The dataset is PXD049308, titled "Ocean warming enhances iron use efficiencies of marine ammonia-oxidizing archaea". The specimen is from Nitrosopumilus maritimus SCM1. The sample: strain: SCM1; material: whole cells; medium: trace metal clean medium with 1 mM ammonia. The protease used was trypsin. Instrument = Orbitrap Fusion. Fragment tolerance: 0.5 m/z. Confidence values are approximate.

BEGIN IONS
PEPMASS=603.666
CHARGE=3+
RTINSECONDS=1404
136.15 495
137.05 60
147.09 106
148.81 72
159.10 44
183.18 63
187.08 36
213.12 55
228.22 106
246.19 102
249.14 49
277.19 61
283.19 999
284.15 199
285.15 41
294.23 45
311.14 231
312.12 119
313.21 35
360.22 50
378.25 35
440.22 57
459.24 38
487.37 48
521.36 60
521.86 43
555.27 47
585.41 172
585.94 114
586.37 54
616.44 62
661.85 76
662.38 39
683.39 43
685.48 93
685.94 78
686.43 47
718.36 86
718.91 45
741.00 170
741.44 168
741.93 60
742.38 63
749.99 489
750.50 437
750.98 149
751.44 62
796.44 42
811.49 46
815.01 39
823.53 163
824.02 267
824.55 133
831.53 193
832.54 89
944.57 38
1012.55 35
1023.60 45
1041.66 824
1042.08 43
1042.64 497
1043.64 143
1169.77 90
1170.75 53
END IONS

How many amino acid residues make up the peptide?
15 amino acid residues.

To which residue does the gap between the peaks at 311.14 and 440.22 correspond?
Gap of 129.08 observed, consistent with residue mass 129.04 for glutamate (E).

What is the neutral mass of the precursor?
Take the m/z, subtract 1.00728, multiply what remains by 3, and you get 1807.976 Da.

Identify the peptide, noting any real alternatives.
YFETVKPISQEQIVK - 99%

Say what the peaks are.
147.09 → y(1) +K
246.19 → y(2) +V
487.37 → y(4) +QI
616.44 → y(5) +E
831.53 → y(7) +SQ
944.57 → y(8) +I
1041.66 → y(9) +P
521.36 → y(9)^2
1169.77 → y(10) +K
585.41 → y(10)^2
685.48 → y(12)^2 +TV
749.99 → y(13)^2 +E
823.53 → y(14)^2 +F
311.14 → b(2) +YF
440.22 → b(3) +E
661.85 → b(11)^2
228.22 → y(2)-H2O
1023.60 → y(9)-H2O
741.00 → y(13)-H2O^2
283.19 → a(2)
136.15 → imm Y
832.54 → y(7) M+1
1170.75 → y(10) M+1

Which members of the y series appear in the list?
y1, y2, y4, y5, y7, y8, y9, y10, y12, y13 and y14.

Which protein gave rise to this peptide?
Polysaccharide biosynthesis protein CapD (Nmar_0117, A9A156), residues 315 to 329.